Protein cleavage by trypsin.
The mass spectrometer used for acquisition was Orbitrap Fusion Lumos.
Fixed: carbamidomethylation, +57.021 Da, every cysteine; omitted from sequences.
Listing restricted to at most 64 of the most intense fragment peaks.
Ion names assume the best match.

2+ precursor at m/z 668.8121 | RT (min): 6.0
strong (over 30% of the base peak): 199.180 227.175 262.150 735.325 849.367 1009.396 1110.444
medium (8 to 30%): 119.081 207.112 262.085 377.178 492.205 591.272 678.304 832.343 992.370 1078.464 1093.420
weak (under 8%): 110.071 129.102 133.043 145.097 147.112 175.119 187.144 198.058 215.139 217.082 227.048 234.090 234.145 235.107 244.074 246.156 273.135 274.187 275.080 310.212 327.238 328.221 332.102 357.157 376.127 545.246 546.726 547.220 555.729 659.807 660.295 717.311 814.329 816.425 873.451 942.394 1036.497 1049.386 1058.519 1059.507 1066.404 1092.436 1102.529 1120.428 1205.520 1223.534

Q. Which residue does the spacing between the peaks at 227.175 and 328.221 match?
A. The residue mass of threonine (T) is 101.048, which matches the gap of 101.046.

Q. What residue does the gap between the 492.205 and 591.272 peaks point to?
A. A difference of 99.067 is observed; it matches valine (V), residue mass 99.068.

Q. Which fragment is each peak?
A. [(175.119, "y1"), (262.150, "y2"), (377.178, "y3"), (492.205, "y4"), (591.272, "y5"), (678.304, "y6"), (735.325, "y7"), (849.367, "y8"), (1009.396, "y9"), (1110.444, "y10"), (555.729, "y10++"), (1223.534, "y11"), (227.175, "b2"), (328.221, "b3"), (717.311, "y7-H2O"), (832.343, "y8-NH3"), (992.370, "y9-NH3"), (1092.436, "y10-H2O"), (1093.420, "y10-NH3"), (546.726, "y10-H2O++"), (1205.520, "y11-H2O"), (310.212, "b3-H2O"), (199.180, "a2"), (659.807, "precursor-H2O++"), (660.295, "precursor-NH3++"), (187.144, "LT-CO internal"), (215.139, "LT internal"), (234.090, "TC-CO internal"), (244.074, "TC-H2O internal"), (262.085, "TC internal"), (275.080, "CN internal"), (332.102, "CNG internal"), (376.127, "TCN internal"), (133.043, "imm. C(cam)")]

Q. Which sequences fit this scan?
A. ILTCNGSVDDSR
How sure: 99%

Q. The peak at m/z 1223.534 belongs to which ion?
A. At m/z 1223.534: y11, corresponding to the last 11 residues (LTCNGSVDDSR), charge 1+.

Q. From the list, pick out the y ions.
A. y1, y2, y3, y4, y5, y6, y7, y8, y9, y10 and y11.

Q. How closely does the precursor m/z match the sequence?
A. The mass error is +0.6 ppm, as the calculated m/z is 668.8117.